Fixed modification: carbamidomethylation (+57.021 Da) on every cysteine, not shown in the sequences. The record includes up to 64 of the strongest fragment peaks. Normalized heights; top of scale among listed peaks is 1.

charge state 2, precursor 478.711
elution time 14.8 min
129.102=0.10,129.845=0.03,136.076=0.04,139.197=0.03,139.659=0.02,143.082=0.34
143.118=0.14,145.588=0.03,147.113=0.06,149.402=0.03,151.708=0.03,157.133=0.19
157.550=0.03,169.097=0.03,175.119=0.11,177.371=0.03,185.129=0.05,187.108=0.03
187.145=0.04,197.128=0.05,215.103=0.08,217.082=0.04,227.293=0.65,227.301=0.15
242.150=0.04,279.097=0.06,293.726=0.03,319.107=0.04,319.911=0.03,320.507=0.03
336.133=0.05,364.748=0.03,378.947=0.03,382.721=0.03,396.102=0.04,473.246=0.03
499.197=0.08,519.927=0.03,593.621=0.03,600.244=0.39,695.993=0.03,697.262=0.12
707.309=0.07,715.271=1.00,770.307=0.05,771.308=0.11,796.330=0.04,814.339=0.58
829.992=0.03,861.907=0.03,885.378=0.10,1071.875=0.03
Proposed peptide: none found
Precursor neutral mass: 955.407 Da

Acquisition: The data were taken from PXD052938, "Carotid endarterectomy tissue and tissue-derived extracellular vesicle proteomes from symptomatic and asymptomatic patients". Species of origin: Homo sapiens. The protease here was trypsin. Instrument used: Orbitrap Exploris 480. Fragmentation used: HCD.